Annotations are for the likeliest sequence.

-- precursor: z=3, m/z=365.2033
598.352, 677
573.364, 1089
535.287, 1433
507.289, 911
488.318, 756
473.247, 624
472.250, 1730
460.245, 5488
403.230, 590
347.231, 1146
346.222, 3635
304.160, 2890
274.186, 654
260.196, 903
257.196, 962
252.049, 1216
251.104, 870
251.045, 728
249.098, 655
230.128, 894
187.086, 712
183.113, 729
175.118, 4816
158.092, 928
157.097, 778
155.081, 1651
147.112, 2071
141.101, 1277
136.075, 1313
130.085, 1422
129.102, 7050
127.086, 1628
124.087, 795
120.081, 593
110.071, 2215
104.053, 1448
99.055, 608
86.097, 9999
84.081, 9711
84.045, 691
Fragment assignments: E-H2O immonium 84.045; K-NH3 immonium 84.081; Y immonium 136.075; y1-NH3 158.092; y1 175.118; y2 304.160; y3 403.230; y4 460.245; a5 507.289; b5 535.287
Peptide: KVSYGVGVER (99%)
Molecular formula: C48H80N14O15
Calculated mass: 1092.5928 Da
Precursor error: -4.3 ppm
Bond coverage: 5 of 9
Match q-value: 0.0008
Organism: Nitrospira moscoviensis
Residues the ladder does not order: K1-G5

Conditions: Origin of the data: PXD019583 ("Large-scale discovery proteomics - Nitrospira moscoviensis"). The sample was sourced from Nitrospira moscoviensis. Conditions of this sample: run type: fraction series; strain: M-1; genome: NZ_CP011801.1; material: cells; medium: NOB mineral salts medium with nitrite; setting: membrane bioreactor, steady state; extract: soluble protein fraction, high pH reversed-phase fractionated; fraction: high pH fraction 3. The proteins were cleaved with trypsin. Run on Q Exactive.